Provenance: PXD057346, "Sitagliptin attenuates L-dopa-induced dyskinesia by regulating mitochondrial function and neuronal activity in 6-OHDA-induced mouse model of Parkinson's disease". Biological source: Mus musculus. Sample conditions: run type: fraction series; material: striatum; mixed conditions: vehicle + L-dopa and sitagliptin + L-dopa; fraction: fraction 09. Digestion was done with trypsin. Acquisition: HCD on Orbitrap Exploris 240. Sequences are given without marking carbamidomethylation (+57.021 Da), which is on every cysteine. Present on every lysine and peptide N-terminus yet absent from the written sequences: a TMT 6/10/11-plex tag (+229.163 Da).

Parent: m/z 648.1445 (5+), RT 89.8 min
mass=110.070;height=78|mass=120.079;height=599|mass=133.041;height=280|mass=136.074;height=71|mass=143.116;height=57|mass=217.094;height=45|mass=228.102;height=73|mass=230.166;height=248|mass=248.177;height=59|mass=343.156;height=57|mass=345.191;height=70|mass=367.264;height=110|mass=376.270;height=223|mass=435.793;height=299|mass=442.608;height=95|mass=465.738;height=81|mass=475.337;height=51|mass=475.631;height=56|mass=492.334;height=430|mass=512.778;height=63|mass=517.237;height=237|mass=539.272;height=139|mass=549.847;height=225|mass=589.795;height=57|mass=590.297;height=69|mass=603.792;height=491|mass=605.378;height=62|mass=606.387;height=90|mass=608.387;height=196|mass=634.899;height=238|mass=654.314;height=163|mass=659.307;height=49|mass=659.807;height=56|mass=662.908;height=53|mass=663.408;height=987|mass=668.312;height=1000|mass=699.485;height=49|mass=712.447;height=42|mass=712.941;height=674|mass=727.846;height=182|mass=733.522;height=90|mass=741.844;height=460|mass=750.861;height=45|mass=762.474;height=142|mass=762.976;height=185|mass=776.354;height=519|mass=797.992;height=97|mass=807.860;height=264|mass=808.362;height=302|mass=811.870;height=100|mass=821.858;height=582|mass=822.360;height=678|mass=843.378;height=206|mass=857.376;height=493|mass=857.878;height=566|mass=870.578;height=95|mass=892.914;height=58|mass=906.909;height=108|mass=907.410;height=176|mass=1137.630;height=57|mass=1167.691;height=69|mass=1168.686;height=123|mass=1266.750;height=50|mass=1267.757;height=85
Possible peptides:
  DGDGRISFEEFCAVVGGLDIHKK [confident, 99%]
Mods: only the fixed ones
Formula: C135[13C]12H233N34[15N]3O42S
Calculated monoisotopic mass: 3235.7268 Da
Precursor mass error: -12.6 ppm
Matched intensity: 77%
Bond coverage: 18 of 22
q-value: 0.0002
Source protein: Calcineurin subunit B type 1 (Ppp3r1, Q63810)
Species: Mus musculus
Precursor neutral mass: 3235.686 Da
Annotation:
mass=110.070;height=78 = immonium H|mass=120.079;height=599 = immonium F|mass=133.041;height=280 = immonium C(cam)|mass=136.074;height=71 = unassigned|mass=143.116;height=57 = unassigned|mass=217.094;height=45 = unassigned|mass=228.102;height=73 = unassigned|mass=230.166;height=248 = whole tag|mass=248.177;height=59 = unassigned|mass=343.156;height=57 = internal GGLD|mass=345.191;height=70 = b1|mass=367.264;height=110 = y2++|mass=376.270;height=223 = y1|mass=435.793;height=299 = y3++|mass=442.608;height=95 = y8+++|mass=465.738;height=81 = b7++|mass=475.337;height=51 = unassigned|mass=475.631;height=56 = y9+++|mass=492.334;height=430 = y4++|mass=512.778;height=63 = unassigned|mass=517.237;height=237 = b3|mass=539.272;height=139 = b8++|mass=549.847;height=225 = y5++|mass=589.795;height=57 = unassigned|mass=590.297;height=69 = unassigned|mass=603.792;height=491 = b9++|mass=605.378;height=62 = unassigned|mass=606.387;height=90 = y6++|mass=608.387;height=196 = unassigned|mass=634.899;height=238 = y7++|mass=654.314;height=163 = unassigned|mass=659.307;height=49 = b10-H2O++|mass=659.807;height=56 = b10-H2O++ isotope|mass=662.908;height=53 = unassigned|mass=663.408;height=987 = y8++|mass=668.312;height=1000 = b10++|mass=699.485;height=49 = unassigned|mass=712.447;height=42 = unassigned|mass=712.941;height=674 = y9++|mass=727.846;height=182 = unassigned|mass=733.522;height=90 = y2|mass=741.844;height=460 = b11++|mass=750.861;height=45 = unassigned|mass=762.474;height=142 = y10++|mass=762.976;height=185 = y10++ isotope|mass=776.354;height=519 = unassigned|mass=797.992;height=97 = y11++|mass=807.860;height=264 = unassigned|mass=808.362;height=302 = unassigned|mass=811.870;height=100 = unassigned|mass=821.858;height=582 = b12++|mass=822.360;height=678 = b12++ isotope|mass=843.378;height=206 = unassigned|mass=857.376;height=493 = b13++|mass=857.878;height=566 = b13++ isotope|mass=870.578;height=95 = y3|mass=892.914;height=58 = unassigned|mass=906.909;height=108 = b14++|mass=907.410;height=176 = b14++ isotope|mass=1137.630;height=57 = unassigned|mass=1167.691;height=69 = unassigned|mass=1168.686;height=123 = unassigned|mass=1266.750;height=50 = unassigned|mass=1267.757;height=85 = unassigned